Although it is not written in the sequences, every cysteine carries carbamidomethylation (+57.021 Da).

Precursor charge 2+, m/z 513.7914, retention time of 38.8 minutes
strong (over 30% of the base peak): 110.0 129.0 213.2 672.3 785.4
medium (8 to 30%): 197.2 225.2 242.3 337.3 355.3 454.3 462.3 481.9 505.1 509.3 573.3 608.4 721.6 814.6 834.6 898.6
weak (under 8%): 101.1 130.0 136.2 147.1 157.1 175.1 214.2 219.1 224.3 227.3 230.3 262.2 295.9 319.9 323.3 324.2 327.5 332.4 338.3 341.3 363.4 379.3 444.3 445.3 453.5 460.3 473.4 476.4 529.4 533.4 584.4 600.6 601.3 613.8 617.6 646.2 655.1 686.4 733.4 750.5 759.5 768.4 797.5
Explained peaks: 101.1: a(1), 110.0: imm H, 213.2: y(2), 224.3: b(2)-H2O, 225.2: b(2)-NH3, 242.3: b(2), 323.3: y(3)-H2O, 324.2: y(3)-NH3, 337.3: b(3)-H2O, 341.3: y(3), 355.3: b(3), 454.3: y(4), 505.1: parent-H2O++, 573.3: b(5), 672.3: y(6), 785.4: y(7), 797.5: b(7)-NH3, 814.6: b(7), 898.6: y(8)
Possible identities: {"KLIAM(ox)LQHG": "99%"}
Modified residues: oxidation on M5
Molecular formula: C45H79N13O12S
Calculated monoisotopic mass: 1025.5692 Da
Error: -0.9 ppm
Matched intensity: 44%
Bonds covered: 6 of 8
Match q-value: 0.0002
Order not shown by the fragments: A4-M5, H8-G9

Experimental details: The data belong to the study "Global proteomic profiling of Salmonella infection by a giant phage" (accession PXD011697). Recorded for this sample: organism: Salmonella enterica serovar Typhimurium; material: cells; medium: M9CA medium with glucose. Digestion was done with trypsin. Data were collected on Orbitrap Fusion Lumos. Low-resolution MS/MS; allow 0.5 m/z on fragment masses.